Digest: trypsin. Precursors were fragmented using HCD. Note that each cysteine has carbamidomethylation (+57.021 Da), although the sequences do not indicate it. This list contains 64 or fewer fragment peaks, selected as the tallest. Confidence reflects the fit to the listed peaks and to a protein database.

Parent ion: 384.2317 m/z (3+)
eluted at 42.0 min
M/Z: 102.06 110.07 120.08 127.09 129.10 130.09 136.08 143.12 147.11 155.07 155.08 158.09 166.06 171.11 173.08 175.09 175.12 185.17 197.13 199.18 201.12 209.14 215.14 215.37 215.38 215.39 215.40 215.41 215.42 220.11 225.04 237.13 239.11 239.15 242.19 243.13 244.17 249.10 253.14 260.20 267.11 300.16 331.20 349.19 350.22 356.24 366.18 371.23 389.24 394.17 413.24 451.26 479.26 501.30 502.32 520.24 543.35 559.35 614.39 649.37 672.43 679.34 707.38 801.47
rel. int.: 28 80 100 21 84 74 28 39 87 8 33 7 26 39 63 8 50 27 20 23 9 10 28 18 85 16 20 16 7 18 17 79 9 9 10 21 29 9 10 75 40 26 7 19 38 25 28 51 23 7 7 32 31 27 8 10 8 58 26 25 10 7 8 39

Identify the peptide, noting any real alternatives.
LVHEIGLELK
Chance of being right: 99%

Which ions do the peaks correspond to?
y1	147.11
y1-H2O	129.10
H immonium	110.07
y2	260.20
y1-NH3	130.09
y5	559.35
y3-H2O	371.23
y7	801.47
b3	350.22
a4	451.26
b4	479.26
E immonium	102.06
int(VHE)	366.18
a2	185.17
int(EIG)	300.16
b6	649.37
y3	389.24
y6	672.43
y2-H2O	242.19
y4	502.32
int(EIGL)	413.24

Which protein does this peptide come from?
Pseudouridylate synthase TRUB2, mitochondrial (TRUB2, O95900, Homo sapiens), residues 238 to 247.

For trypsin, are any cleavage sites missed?
Zero missed sites.